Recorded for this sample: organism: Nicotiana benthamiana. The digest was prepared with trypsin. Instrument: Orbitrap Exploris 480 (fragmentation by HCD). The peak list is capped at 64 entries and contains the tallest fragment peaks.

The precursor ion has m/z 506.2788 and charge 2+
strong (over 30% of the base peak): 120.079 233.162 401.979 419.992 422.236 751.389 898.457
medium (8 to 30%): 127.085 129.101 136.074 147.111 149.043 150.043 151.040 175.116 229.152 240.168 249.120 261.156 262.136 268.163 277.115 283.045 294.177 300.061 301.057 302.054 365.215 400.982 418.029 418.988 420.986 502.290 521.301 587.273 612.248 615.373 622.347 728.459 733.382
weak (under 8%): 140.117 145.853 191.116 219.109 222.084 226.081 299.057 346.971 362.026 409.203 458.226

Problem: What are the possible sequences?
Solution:
* IFETVGAFK - 99%

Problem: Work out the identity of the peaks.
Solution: 147.111 = y1, 294.177 = y2, 365.215 = y3, 422.236 = y4, 521.301 = y5, 622.347 = y6, 751.389 = y7, 898.457 = y8, 261.156 = b2, 129.101 = y1-H2O, 733.382 = y7-H2O, 233.162 = a2, 191.116 = AF-CO internal, 219.109 = AF internal, 249.120 = FE-CO internal, 277.115 = FE internal, 120.079 = immonium F

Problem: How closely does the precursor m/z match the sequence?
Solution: The m/z should be 506.2791 in theory, so the error is -0.6 ppm.